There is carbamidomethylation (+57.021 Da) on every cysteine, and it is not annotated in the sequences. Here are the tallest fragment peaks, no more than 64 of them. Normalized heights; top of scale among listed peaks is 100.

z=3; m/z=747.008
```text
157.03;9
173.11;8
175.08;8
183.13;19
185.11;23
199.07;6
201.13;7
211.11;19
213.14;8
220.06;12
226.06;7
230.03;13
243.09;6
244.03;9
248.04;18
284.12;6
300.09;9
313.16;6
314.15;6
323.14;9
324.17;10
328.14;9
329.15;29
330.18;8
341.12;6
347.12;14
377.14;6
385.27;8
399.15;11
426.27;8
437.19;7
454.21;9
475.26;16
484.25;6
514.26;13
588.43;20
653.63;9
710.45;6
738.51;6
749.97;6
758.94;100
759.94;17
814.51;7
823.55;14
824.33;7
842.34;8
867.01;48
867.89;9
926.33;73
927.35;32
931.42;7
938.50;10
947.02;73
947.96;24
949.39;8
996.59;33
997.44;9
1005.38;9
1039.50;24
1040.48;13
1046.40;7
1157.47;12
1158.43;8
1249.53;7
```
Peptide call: CSVCSEPIMPEPGR(+10)DETVR(+10) 99%
Backbone bonds with an ion: 13 of 18 | Protein match: Zyxin (ZYX, Q15942) | Protein's organism: Homo sapiens | Measured neutral mass: 2238.002 Da | Order taken from the database: C1-S2, P10-E11, P12-D15
Peak assignments:
```text
157.03;9 <?>
173.11;8 <?>
175.08;8 <?>
183.13;19 <?>
185.11;23 <y1>
199.07;6 <?>
201.13;7 <?>
211.11;19 <?>
213.14;8 <?>
220.06;12 <a2>
226.06;7 <?>
230.03;13 <b2-18>
243.09;6 <?>
244.03;9 <?>
248.04;18 <b2>
284.12;6 <y2>
300.09;9 <?>
313.16;6 <?>
314.15;6 <?>
323.14;9 <?>
324.17;10 <?>
328.14;9 <?>
329.15;29 <b3-18>
330.18;8 <?>
341.12;6 <?>
347.12;14 <b3>
377.14;6 <?>
385.27;8 <y3>
399.15;11 <?>
426.27;8 <?>
437.19;7 <?>
454.21;9 <?>
475.26;16 <y8(2+)>
484.25;6 <?>
514.26;13 <y4>
588.43;20 <y10(2+)>
653.63;9 <y11(2+)>
710.45;6 <y12(2+)>
738.51;6 <?>
749.97;6 <y13-18(2+)>
758.94;100 <y13(2+)>
759.94;17 <?>
814.51;7 <y14-18(2+)>
823.55;14 <y14(2+)>
824.33;7 <?>
842.34;8 <?>
867.01;48 <y15(2+)>
867.89;9 <?>
926.33;73 <?>
927.35;32 <?>
931.42;7 <y8-18>
938.50;10 <?>
947.02;73 <y16(2+)>
947.96;24 <?>
949.39;8 <y8>
996.59;33 <y17(2+)>
997.44;9 <?>
1005.38;9 <?>
1039.50;24 <?>
1040.48;13 <?>
1046.40;7 <b9-18>
1157.47;12 <?>
1158.43;8 <?>
1249.53;7 <?>
```

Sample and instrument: The sample material stems from Homo sapiens. The mass spectrometer used for acquisition was Orbitrap Fusion. Expect fragment mass errors of up to 0.5 m/z.